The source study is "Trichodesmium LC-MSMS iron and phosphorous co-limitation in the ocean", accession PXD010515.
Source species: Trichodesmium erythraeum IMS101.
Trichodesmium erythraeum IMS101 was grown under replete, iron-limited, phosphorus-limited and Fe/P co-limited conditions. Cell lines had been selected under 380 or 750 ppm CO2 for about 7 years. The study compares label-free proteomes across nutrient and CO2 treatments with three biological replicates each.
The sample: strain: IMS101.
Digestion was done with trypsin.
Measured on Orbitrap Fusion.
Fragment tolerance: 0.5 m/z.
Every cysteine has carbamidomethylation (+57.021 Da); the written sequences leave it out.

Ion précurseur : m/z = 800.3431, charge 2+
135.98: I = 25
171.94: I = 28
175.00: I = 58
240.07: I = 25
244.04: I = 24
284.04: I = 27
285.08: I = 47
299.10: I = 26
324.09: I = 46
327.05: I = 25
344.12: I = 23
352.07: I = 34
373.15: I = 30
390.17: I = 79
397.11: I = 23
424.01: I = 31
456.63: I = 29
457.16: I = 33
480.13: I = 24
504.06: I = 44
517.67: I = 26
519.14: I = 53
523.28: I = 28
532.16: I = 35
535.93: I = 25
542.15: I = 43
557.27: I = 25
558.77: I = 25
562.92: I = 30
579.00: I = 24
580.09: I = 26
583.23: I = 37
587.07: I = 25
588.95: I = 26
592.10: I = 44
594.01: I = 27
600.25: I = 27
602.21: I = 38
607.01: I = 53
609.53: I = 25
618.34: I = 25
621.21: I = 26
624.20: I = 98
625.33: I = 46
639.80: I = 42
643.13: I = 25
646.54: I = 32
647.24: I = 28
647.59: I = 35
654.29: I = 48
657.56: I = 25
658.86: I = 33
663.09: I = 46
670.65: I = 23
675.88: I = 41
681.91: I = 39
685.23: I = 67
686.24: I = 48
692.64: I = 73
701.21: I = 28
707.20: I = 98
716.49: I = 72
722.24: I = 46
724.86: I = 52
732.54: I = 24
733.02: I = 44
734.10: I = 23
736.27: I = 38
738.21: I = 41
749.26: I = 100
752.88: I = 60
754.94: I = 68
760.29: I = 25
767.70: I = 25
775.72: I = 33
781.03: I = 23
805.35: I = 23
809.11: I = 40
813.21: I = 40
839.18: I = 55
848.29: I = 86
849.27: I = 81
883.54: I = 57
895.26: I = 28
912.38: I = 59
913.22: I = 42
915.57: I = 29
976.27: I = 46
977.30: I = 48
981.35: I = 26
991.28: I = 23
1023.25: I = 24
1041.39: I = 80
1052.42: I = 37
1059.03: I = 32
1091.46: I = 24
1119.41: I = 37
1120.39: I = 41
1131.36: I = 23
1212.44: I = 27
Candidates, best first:
1. [Gln->pyro-Glu]-QVLGNEYM[Oxidation]M[Oxidation]ESQR, probability 90%
Modifications: cyclisation to pyroglutamate on the N-terminus, oxidation on M8 and oxidation on M9
Precursor error: +0.7 ppm
Backbone bonds with an ion: 6 of 12
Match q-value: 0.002
Organism: Trichodesmium erythraeum
Precursor neutral mass: 1598.672 Da
Stretches of unproven order: Q1-L3, G4-E6, S11-Q12
Labelled peaks: 624.20 is b6; 390.17 is y3; 175.00 is y1; 519.14 is y4; 285.08 is y2-18; 625.33 is b6 isotope; 324.09 is b3; 976.27 is y7; 813.21 is y6; 135.98 is immonium Y